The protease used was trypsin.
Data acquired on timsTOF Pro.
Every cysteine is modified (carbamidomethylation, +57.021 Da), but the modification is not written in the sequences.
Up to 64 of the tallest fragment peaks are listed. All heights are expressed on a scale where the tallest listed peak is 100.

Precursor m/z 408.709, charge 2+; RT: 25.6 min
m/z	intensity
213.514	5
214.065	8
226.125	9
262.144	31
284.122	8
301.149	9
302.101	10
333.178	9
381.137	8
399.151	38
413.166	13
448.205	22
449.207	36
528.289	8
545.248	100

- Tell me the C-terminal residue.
  K = lysine.

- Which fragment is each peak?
  262.14: y2+ +DK, 333.18: y3+ +A, 448.21: y4+ +D, 545.25: y5+ +P, 284.12: internal PDA, 302.10: internal DAD, 399.15: internal PDAD

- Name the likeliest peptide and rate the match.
  TGIPDADK
Estimated confidence: high
Next best: none